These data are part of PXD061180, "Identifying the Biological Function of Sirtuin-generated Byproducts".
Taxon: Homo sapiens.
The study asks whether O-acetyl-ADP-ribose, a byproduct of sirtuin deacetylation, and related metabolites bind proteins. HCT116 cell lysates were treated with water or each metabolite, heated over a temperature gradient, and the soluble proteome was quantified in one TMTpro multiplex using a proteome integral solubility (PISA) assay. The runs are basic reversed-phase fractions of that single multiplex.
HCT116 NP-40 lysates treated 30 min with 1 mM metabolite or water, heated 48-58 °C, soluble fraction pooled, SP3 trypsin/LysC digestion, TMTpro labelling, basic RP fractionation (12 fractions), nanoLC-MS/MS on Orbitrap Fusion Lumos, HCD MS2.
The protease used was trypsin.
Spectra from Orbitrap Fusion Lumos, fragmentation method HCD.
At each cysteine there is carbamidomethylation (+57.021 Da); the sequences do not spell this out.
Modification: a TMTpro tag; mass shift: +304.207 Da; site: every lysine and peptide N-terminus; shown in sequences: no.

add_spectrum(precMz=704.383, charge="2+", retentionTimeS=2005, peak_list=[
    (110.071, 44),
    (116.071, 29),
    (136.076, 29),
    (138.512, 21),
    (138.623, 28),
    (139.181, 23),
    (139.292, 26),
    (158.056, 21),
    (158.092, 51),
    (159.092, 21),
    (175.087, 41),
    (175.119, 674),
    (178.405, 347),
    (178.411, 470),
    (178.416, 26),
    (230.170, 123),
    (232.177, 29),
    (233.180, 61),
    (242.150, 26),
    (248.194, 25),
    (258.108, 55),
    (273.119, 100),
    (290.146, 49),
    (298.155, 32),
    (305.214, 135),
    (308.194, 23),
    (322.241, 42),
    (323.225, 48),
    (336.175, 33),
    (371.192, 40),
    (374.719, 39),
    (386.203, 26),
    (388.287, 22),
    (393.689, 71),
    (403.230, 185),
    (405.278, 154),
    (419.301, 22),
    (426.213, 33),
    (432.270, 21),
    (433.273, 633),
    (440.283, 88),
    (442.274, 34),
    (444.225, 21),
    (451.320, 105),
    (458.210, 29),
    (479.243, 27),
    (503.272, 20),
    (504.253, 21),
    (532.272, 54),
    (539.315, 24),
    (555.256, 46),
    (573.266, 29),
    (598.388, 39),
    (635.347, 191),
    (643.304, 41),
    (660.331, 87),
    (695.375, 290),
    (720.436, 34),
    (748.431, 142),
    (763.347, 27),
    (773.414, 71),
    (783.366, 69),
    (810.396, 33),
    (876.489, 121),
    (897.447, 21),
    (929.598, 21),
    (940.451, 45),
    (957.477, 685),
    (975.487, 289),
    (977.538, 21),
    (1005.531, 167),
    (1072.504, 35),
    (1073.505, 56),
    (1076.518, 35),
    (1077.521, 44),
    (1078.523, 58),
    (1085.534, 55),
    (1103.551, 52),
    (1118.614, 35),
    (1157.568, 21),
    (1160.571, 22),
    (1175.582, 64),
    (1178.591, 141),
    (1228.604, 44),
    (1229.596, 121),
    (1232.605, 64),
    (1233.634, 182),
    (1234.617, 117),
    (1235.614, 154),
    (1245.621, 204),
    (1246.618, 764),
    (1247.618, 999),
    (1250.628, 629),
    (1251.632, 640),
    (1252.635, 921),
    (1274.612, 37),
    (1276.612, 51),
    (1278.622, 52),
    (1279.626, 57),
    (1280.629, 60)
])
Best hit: QW(ox)LQEIDR
Estimated confidence: 90%
Chemical formula: C56[13C]7H99N15[15N]2O19
Calculated mass: 1406.7479 Da
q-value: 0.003
Order taken from the database: none
Fragment annotation: 175.119 = y1, 290.146 = y2, 403.230 = y3, 532.272 = y4, 660.331 = y5, 773.414 = y6, 975.487 = y7, 433.273 = b1, 635.347 = b2, 748.431 = b3, 876.489 = b4, 1005.531 = b5, 1118.614 = b6, 1233.634 = b7, 158.092 = y1-NH3, 273.119 = y2-NH3, 386.203 = y3-NH3, 643.304 = y5-NH3, 957.477 = y7-H2O, 479.243 = y7-H2O++, 405.278 = a1, 720.436 = a3, 977.538 = a5, 695.375 = p-H2O++, 371.192 = int LQE, 444.225 = int W(ox)LQ, 573.266 = int W(ox)LQE, 159.092 = imm W, 305.214 = cleaved tag